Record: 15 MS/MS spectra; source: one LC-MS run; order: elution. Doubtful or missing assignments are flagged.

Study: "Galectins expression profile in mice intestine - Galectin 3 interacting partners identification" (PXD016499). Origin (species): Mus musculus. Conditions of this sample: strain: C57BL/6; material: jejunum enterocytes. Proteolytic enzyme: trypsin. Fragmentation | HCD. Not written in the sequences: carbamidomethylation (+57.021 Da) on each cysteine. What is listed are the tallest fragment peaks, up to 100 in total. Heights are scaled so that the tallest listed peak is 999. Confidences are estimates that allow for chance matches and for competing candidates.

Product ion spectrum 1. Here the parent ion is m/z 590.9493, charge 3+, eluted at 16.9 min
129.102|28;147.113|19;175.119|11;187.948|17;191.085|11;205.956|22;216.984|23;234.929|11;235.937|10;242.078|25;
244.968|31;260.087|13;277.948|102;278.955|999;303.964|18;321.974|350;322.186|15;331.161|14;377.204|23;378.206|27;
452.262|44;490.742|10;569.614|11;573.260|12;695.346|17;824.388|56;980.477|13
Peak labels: y1 = 147.113, y1-H2O = 129.102, a2 = 191.085, parent-CH4SO+++ = 569.614
Best hit: M(+15.99)AEQYKEQAEKGNTK
ID confidence: 0.60

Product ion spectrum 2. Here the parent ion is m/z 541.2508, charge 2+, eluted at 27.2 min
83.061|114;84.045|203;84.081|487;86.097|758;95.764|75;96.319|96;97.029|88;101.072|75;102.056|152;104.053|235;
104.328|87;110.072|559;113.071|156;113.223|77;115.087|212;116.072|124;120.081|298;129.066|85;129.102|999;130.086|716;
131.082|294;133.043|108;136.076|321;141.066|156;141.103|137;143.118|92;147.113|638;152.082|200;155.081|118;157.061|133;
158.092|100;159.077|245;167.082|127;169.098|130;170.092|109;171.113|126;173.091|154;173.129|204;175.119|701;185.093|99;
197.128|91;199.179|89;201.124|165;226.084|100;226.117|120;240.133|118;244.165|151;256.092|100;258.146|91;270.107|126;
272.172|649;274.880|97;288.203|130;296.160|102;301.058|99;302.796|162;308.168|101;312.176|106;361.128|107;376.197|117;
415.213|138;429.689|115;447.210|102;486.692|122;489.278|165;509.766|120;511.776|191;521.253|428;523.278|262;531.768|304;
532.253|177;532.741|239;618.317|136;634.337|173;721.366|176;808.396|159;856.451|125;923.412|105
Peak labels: y1 = 175.119, y4 = 521.253, y5 = 634.337, y6 = 721.366, y7 = 808.396, y8 = 923.412, b2 = 159.077, y1-NH3 = 158.092, b2-H2O = 141.066, b3-H2O = 256.092, a2 = 131.082, parent-H2O++ = 532.253, parent-NH3++ = 532.741, L/I immonium = 86.097, C(cam) immonium = 133.043
Best hit: ASDSSLVCSR
ID confidence: 0.99

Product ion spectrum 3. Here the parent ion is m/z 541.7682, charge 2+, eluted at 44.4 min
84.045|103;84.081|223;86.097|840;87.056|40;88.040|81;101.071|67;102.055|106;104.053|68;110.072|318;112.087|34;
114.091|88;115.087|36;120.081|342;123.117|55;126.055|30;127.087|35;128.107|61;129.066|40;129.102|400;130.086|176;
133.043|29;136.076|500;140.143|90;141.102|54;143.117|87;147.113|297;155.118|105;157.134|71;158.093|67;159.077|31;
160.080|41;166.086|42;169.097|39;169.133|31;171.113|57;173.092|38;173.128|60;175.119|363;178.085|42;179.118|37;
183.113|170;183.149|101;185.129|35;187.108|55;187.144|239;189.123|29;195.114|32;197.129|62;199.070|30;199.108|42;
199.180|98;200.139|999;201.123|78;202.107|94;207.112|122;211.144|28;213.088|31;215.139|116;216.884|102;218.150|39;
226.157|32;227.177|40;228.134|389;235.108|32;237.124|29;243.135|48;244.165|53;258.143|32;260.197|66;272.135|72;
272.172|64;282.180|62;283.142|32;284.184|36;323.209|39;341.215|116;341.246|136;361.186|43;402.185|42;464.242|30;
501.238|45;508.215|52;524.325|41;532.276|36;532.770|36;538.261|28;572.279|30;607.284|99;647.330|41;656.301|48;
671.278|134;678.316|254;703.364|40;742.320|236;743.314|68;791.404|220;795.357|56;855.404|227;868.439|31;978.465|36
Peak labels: y1 = 175.119, y3 = 361.186, y4 = 508.215, y5 = 671.278, y6 = 742.320, y7 = 855.404, b2 = 228.134, b3 = 341.215, y1-NH3 = 158.093, y5-CH4SO = 607.284, y6-CH4SO = 678.316, y7-CH4SO = 791.404, b3-H2O = 323.209, a1 = 87.056, a2 = 200.139, parent-H2O++ = 532.770, E-H2O immonium = 84.045, L/I immonium = 86.097, E immonium = 102.055, M immonium = 104.053, R-NH3 immonium = 112.087, Y immonium = 136.076
Best hit: NLLAYM(+15.99)GER
ID confidence: 0.99

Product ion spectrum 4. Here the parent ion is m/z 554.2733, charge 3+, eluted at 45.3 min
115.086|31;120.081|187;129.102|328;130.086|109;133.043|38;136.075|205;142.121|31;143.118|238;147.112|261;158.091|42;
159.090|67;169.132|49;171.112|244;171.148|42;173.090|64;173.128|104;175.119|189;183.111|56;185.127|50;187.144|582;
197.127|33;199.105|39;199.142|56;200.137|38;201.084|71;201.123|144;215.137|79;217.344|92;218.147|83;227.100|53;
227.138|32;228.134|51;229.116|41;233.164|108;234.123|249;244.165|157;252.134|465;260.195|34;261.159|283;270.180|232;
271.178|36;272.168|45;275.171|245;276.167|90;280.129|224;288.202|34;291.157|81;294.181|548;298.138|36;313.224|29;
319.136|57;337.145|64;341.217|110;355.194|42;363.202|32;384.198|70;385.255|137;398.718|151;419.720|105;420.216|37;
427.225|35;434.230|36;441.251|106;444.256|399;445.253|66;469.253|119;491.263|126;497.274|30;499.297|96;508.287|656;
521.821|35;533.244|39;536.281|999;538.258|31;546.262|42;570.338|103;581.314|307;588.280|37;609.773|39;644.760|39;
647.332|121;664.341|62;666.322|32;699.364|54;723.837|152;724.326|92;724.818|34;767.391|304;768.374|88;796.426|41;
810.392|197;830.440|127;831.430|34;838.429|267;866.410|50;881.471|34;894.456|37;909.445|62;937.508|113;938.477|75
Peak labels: y1 = 147.112, y2 = 244.165, y7 = 830.440, y11++ = 666.322, y12++ = 723.837, b2 = 215.137, y1-H2O = 129.102, y1-NH3 = 130.086, y2-NH3 = 227.138, y3-H2O = 355.194, b2-H2O = 197.127, a2 = 187.144, C(cam) immonium = 133.043
Best hit: TIDLCNNPMTKEPK
ID confidence: 0.90

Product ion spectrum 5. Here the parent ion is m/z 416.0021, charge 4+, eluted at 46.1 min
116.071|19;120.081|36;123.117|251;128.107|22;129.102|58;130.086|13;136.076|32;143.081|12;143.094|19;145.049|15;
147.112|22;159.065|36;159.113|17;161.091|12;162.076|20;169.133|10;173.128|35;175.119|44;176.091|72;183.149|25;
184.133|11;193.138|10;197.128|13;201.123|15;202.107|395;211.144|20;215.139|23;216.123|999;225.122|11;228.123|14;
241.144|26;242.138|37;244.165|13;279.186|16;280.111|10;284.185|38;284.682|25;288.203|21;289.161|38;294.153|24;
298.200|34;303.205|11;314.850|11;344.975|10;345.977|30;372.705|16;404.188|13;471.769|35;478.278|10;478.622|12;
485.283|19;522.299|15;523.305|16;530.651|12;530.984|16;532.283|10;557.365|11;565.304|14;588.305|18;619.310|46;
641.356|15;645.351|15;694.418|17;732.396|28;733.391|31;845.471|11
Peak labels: y1 = 175.119, y2 = 289.161, y3 = 404.188, y4 = 532.283, y5 = 619.310, y6 = 732.396, y7 = 845.471, y8++ = 471.769, y8+++ = 314.850, y12+++ = 478.622, y14+++ = 530.651, b5 = 478.278, y14+++ iso1 = 530.984
Best hit: AGVHIKLPLLSKDNR
ID confidence: 0.90

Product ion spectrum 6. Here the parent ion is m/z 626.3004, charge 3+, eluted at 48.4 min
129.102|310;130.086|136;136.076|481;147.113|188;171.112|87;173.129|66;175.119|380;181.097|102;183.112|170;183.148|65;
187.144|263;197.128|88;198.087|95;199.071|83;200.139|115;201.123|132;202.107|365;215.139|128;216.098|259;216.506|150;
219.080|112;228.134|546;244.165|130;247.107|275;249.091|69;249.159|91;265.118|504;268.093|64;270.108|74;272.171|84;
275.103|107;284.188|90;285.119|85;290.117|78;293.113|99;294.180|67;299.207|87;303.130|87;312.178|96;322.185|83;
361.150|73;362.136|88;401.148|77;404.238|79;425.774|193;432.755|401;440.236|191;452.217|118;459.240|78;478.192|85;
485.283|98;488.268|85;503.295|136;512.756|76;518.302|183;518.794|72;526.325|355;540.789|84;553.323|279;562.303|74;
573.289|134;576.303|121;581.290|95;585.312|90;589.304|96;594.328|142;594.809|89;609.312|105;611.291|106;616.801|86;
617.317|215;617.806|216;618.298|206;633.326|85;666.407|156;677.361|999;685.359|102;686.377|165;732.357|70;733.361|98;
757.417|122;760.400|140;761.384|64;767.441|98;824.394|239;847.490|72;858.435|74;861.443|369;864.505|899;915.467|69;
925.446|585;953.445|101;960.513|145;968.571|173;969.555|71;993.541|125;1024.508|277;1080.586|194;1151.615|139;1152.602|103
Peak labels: y1 = 175.119, y2 = 312.178, y3 = 440.236, y4 = 553.323, y5 = 666.407, y6 = 767.441, y7 = 864.505, y7++ = 432.755, y8 = 993.541, y9 = 1080.586, y9++ = 540.789, y10 = 1151.615, y10++ = 576.303, y12++ = 685.359, b2 = 293.113, y7-NH3 = 847.490, y8-H2O++ = 488.268, y11-NH3++ = 633.326, b2-H2O = 275.103, b3-H2O = 362.136, a2 = 265.118, internal SQS-H2O = 285.119, internal SMA = 290.117, internal SQS = 303.130, Y immonium = 136.076
Best hit: EYSQSMASEPTLLQHR
ID confidence: 0.99

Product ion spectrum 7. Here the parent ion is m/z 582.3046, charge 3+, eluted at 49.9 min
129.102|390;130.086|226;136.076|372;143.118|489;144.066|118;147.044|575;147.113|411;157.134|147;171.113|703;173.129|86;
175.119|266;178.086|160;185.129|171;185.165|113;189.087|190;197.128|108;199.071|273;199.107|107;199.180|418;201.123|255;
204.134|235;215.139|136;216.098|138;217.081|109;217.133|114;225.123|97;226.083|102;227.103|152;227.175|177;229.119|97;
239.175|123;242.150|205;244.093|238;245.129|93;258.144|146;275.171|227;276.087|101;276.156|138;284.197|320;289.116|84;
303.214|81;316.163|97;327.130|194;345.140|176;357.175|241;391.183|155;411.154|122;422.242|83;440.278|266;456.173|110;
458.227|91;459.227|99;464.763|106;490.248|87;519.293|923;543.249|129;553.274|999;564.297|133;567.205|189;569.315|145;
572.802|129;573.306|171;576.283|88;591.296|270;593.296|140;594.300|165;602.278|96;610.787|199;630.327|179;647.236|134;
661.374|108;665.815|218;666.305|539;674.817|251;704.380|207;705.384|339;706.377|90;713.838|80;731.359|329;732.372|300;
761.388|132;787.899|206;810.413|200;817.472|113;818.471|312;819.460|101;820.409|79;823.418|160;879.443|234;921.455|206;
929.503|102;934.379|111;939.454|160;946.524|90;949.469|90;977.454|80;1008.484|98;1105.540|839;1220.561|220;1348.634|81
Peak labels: y1 = 147.113, y2 = 303.214, y4 = 569.315, y5 = 732.372, y6 = 879.443, y7 = 1008.484, y8 = 1105.540, y8++ = 553.274, y9 = 1220.561, y9++ = 610.787, y10 = 1348.634, y10++ = 674.817, y11++ = 731.359, y12++ = 787.899, y13++ = 823.418, b2 = 171.113, b3 = 284.197, y1-H2O = 129.102, y1-NH3 = 130.086, y4-H2O++ = 276.156, y9-NH3++ = 602.278, y10-H2O++ = 665.815, y10-NH3++ = 666.305, a2 = 143.118, internal LQD = 357.175, Y immonium = 136.076
Best hit: VALLQDPEFYEHRK
ID confidence: 0.99

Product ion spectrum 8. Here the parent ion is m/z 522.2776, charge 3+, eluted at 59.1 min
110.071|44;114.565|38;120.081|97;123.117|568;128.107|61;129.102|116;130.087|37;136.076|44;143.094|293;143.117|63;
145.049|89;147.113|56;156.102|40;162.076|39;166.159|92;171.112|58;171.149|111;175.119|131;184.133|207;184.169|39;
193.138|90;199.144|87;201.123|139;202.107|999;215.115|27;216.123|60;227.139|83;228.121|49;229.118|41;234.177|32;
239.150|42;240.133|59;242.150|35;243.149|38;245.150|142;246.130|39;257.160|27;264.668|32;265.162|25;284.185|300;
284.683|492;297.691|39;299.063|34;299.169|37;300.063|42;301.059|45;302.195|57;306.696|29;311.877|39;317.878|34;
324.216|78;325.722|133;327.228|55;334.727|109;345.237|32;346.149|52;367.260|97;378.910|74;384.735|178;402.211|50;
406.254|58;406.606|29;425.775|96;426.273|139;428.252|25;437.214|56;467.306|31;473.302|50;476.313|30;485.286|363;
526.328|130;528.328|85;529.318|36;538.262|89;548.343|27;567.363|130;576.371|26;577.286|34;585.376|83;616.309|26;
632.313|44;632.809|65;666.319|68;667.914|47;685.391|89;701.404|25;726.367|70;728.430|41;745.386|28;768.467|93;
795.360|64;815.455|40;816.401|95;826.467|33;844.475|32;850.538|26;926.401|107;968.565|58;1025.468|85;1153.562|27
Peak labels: y1 = 175.119, y3 = 437.214, y4 = 538.262, y5 = 666.319, y6 = 795.360, y7 = 926.401, y8 = 1025.468, y9 = 1153.562, y9++ = 577.286, y12++ = 726.367, b2 = 171.112, y10-H2O++ = 632.313, a2 = 143.117, F immonium = 120.081, y10-H2O++ iso1 = 632.809
Best hit: LGIQKVMEQTFDR
ID confidence: 0.90

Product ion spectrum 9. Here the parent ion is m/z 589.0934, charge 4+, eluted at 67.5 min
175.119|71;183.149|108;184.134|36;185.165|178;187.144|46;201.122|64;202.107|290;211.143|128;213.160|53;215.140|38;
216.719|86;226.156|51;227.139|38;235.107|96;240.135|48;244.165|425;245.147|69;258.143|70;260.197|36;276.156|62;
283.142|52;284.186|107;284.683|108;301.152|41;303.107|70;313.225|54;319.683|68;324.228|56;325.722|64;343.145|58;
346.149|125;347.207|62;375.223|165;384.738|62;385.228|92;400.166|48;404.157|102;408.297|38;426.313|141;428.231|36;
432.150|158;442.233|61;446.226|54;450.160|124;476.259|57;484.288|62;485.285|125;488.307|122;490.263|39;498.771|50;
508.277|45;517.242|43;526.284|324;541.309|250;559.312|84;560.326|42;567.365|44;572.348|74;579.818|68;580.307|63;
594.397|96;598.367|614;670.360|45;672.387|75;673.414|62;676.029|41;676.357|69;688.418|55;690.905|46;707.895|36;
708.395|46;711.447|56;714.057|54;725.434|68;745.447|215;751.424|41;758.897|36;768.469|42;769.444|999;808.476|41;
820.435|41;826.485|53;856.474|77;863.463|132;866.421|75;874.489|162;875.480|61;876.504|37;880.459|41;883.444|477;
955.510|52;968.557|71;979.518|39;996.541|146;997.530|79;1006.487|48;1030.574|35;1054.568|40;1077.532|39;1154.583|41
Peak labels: y2 = 276.156, y3 = 375.223, y4 = 488.307, y6 = 688.418, y7 = 745.447, y8 = 874.489, y10 = 1030.574, y13++ = 672.387, y14++ = 707.895, b3 = 313.225, b4 = 426.313, b6 = 594.397, b7 = 725.434, b8 = 826.485, b14++ = 690.905, y2-H2O = 258.143, y8-H2O = 856.474, y19-H2O++ = 955.510, b4-H2O = 408.297, b8-H2O = 808.476, y14++ iso1 = 708.395
Best hit: ALKIPAMTIAKNAGVEGSLIVEK
ID confidence: 0.99

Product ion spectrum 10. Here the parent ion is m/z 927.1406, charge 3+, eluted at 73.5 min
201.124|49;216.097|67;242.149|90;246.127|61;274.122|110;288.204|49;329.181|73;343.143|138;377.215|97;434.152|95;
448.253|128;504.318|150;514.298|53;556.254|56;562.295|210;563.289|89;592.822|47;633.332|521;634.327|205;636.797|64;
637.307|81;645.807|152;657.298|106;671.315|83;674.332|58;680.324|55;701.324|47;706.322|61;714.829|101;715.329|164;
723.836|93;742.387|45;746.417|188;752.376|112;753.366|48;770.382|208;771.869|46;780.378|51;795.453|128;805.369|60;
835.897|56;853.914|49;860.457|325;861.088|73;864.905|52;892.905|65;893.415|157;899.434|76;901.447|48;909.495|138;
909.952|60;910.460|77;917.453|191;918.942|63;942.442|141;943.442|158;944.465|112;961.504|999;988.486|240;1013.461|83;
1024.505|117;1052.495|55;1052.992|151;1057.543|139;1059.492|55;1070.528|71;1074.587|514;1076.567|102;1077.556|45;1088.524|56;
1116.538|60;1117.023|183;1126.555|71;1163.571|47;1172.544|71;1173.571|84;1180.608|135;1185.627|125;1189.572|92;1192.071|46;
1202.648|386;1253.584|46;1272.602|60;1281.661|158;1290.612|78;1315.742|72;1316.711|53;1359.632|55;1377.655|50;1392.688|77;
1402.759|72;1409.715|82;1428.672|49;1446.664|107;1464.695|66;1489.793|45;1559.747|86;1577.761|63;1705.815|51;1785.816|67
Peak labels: y3 = 377.215, y4 = 448.253, y5 = 562.295, y6 = 633.332, y7 = 746.417, y8 = 860.457, y9 = 961.504, y10 = 1074.587, y11 = 1202.648, y12 = 1315.742, y13 = 1402.759, y14 = 1489.793, b5 = 556.254, b6 = 657.298, b7 = 770.382, b8 = 917.453, b9 = 988.486, b11 = 1189.572, b12 = 1290.612, b12++ = 645.807, b13 = 1377.655, b14 = 1464.695, b15 = 1577.761, b16 = 1705.815, b17++ = 909.952, y11-NH3 = 1185.627, y11-H2O++ = 592.822, b7-H2O = 752.376, b8-H2O = 899.434, b11-NH3 = 1172.544, b12-H2O = 1272.602, b12-H2O++ = 636.797, b13-H2O = 1359.632, b13-H2O++ = 680.324, b14-H2O = 1446.664, b14-H2O++ = 723.836, b15-H2O = 1559.747, b15-H2O++ = 780.378, b17-NH3++ = 901.447, a7 = 742.387, internal SL = 201.124, internal NT = 216.097, internal LQ = 242.149, internal SLQ = 329.181, b17++ iso1 = 910.460
Best hit: FAAEHTIFASNTSSLQITNIANATTR
ID confidence: 0.99
Probably mixed in: ICCIGAGYVGGPTCSVIAHMCPEIR (3+), giving b2 = 274.122, y2 = 288.204, b3 = 434.152, y4 = 514.298, y5 = 674.332, y6 = 805.369, y8 = 1013.461, y9 = 1126.555

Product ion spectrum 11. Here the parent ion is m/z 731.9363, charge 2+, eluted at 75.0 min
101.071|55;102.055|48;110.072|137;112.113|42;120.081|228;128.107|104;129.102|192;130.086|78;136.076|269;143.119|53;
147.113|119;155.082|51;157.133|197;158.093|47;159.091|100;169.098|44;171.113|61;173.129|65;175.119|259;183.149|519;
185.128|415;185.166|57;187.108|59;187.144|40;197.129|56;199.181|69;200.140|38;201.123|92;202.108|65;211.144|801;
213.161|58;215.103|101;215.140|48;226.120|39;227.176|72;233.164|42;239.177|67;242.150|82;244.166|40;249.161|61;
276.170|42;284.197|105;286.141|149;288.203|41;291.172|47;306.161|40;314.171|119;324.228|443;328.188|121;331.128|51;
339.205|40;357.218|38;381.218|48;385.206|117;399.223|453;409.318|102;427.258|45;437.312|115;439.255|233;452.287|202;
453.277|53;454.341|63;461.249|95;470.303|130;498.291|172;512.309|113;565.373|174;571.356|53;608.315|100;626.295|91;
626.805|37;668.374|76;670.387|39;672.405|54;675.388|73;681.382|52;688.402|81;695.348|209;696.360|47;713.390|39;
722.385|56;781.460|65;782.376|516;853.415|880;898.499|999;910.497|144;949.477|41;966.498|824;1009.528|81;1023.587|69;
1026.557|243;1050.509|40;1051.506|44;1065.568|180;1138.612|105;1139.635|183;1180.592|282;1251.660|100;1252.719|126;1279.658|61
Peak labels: y1 = 175.119, y2 = 288.203, y5 = 571.356, y6 = 672.405, y8 = 898.499, y9 = 1026.557, y10 = 1139.635, y11 = 1252.719, y12++ = 675.388, b2 = 211.144, b3 = 324.228, b4 = 437.312, b5 = 565.373, y1-NH3 = 158.093, y6-NH3++ = 328.188, y9-NH3 = 1009.528, a2 = 183.149, a4 = 409.318, internal LQP = 339.205, internal TPVS = 385.206, internal PLLQ = 452.287, Q immonium = 101.071, E immonium = 102.055
Best hit: LPLLQPETPVSLR
ID confidence: 0.99
Probably mixed in: LAVDVIASSFGQTR (2+), giving b2 = 185.128, b3 = 284.197, b4 = 399.223, y4 = 461.249, b5 = 498.291, y5 = 608.315, y6 = 695.348, y7 = 782.376, y8 = 853.415, y9 = 966.498, y10 = 1065.568, y11 = 1180.592, y12 = 1279.658

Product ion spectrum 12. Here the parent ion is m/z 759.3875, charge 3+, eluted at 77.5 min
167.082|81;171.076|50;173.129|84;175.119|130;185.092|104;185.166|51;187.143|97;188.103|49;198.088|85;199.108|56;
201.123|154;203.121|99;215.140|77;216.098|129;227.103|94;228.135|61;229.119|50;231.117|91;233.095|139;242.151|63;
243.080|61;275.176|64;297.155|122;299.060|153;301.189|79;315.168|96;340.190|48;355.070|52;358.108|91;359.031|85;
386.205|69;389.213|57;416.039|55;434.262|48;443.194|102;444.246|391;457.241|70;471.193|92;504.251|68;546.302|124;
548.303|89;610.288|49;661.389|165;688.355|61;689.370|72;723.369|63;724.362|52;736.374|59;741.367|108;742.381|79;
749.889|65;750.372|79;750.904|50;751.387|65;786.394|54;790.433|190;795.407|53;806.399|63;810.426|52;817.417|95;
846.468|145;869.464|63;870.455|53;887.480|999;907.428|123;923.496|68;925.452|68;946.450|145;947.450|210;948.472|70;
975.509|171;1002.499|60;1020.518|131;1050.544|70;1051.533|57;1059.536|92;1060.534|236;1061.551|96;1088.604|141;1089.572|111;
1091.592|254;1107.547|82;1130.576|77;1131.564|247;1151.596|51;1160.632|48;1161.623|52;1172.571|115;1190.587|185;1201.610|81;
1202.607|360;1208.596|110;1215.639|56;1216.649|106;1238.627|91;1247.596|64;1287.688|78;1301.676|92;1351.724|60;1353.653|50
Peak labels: y4 = 434.262, y5 = 548.303, y6 = 661.389, y7 = 790.433, y8 = 887.480, y8++ = 444.246, y9 = 1050.544, y10 = 1151.596, y11 = 1238.627, y12 = 1351.724, y14++ = 795.407, b8 = 925.452, y8-H2O = 869.464, y8-NH3 = 870.455, y14-H2O++ = 786.394, b2-H2O = 243.080, b3-H2O = 358.108, b4-H2O = 471.193, b7-H2O = 806.399, b8-H2O = 907.428, b9-H2O = 1020.518, b10-H2O = 1107.547, b11-H2O = 1208.596, a2 = 233.095, internal PEL = 340.190
Best hit: EMDIVVHTLSTYPELNSSIK
ID confidence: 0.99
Probably mixed in: NTVAAIEEALDVDR (2+), giving y1 = 175.119, b2 = 216.098, b3 = 315.168, b4 = 386.205, y3 = 389.213, b5 = 457.241, y8 = 946.450, y9 = 1059.536, y10 = 1130.576, y11 = 1201.610

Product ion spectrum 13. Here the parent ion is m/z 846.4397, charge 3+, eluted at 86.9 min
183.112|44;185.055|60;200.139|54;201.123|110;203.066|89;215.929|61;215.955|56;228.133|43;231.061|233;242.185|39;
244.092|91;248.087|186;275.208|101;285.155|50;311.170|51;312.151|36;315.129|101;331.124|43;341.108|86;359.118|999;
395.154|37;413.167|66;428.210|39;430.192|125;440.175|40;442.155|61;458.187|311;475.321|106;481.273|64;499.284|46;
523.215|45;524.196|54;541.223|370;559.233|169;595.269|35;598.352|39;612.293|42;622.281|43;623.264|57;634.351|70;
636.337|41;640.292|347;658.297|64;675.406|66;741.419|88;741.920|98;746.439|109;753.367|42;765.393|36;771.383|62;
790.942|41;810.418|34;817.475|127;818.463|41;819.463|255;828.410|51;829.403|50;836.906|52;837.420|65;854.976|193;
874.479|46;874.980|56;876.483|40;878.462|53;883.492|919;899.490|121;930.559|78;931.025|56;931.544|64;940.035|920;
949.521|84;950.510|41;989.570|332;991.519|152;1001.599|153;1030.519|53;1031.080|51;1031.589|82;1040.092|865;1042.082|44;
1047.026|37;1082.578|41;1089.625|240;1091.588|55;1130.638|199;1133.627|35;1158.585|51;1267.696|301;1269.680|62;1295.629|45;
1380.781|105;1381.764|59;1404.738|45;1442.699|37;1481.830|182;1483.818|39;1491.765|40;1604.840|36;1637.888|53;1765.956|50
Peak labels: y8 = 899.490, y9 = 1030.519, y10 = 1158.585, y11 = 1295.629, y12 = 1442.699, y17++ = 991.519, b3 = 315.129, b4 = 428.210, y18-NH3++ = 1047.026
Best hit: DAQLQPMVVLFHQMPPTSTIQR
ID confidence: 0.90
Probably mixed in: DDQVTVIGAGVTLHEALAAAESLKK (3+), giving b2 = 231.061, y2 = 275.208, b3 = 359.118, b4 = 458.187, y4 = 475.321, b5 = 559.233, b6 = 658.297, y7 = 746.439, b7 = 771.383, y8 = 817.475, y9 = 930.559, y11 = 1130.638, y12 = 1267.696, y13 = 1380.781, y18 = 1765.956

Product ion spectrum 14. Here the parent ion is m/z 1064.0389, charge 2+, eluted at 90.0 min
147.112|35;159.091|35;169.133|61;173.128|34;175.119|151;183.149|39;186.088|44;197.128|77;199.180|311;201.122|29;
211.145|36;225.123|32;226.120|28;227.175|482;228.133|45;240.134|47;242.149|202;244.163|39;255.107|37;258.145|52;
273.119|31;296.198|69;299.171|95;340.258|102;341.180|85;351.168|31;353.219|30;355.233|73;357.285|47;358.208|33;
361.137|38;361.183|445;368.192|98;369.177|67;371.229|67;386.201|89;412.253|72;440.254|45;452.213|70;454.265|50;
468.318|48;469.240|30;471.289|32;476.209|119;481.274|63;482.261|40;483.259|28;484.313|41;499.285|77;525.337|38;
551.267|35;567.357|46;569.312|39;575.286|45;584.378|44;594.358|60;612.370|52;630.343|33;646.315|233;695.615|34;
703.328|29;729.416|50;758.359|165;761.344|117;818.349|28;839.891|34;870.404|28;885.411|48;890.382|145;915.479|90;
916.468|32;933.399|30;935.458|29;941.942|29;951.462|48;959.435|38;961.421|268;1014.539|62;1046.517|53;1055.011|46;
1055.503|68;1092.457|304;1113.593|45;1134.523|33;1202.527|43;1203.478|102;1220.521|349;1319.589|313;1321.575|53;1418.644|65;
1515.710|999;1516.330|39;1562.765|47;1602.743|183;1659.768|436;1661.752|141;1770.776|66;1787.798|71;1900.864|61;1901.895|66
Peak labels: y1 = 175.119, y3 = 361.183, y4 = 476.209, y6 = 646.315, y7 = 761.344, y8 = 890.382, y9 = 961.421, y10 = 1092.457, y11 = 1220.521, y12 = 1319.589, y13 = 1418.644, y14 = 1515.710, y14++ = 758.359, y15 = 1602.743, y16 = 1659.768, b2 = 227.175, b3 = 340.258, b4 = 468.318, b5 = 525.337, b6 = 612.370, y17-NH3 = 1770.776, y17-H2O++ = 885.411, y18-H2O++ = 941.942, b6-H2O = 594.358, a2 = 199.180, a6 = 584.378, internal PV-CO = 169.133, internal QG = 186.088, internal PV = 197.128, internal VQ = 228.133, internal LQ = 242.149, internal QGS-H2O = 255.107, internal QGS = 273.119, internal PVV = 296.198, internal LQG = 299.171, internal GSPV = 341.180, internal ILQ = 355.233, internal LQGS = 386.201, internal ILQG = 412.253
Best hit: IILQGSPVVQMAEDAVDGER
ID confidence: 0.99

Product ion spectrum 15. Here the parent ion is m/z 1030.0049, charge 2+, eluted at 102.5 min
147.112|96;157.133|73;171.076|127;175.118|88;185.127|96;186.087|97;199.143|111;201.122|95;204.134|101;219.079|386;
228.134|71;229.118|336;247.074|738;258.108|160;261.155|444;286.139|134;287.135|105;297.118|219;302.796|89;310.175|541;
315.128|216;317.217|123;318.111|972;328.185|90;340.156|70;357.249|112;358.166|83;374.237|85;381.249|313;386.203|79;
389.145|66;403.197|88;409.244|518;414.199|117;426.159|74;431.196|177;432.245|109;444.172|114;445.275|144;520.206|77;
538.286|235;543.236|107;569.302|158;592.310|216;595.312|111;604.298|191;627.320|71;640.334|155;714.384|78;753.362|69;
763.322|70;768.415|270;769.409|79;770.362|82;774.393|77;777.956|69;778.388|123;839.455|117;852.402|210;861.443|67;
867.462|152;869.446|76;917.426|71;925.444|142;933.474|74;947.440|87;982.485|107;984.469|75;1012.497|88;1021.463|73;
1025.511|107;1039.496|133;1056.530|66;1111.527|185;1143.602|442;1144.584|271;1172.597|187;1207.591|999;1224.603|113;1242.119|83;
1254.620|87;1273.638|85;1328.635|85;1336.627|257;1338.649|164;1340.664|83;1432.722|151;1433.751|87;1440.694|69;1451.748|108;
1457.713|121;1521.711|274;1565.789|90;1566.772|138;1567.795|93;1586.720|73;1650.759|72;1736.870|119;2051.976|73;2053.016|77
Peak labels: y1 = 147.112, y2 = 204.134, y3 = 261.155, y4 = 374.237, y5 = 445.275, y6 = 592.310, y7 = 778.388, y9 = 1039.496, y11 = 1207.591, y11++ = 604.298, y12 = 1336.627, y14 = 1521.711, y15 = 1650.759, b3 = 310.175, b4 = 409.244, b5 = 538.286, b6 = 595.312, b8 = 852.402, y14-CH4SO = 1457.713, a4 = 381.249, internal LGG = 228.134, internal VEG = 286.139, internal EGQ-H2O = 297.118, internal EGQ = 315.128, internal VVE = 328.185, internal VEGQ = 414.199, internal EGQE = 444.172, internal PANFWM(+15.99) = 763.322
Best hit: (-17.03)-QVVVEGQEPANFWM(+15.99)ALGGK
ID confidence: 0.99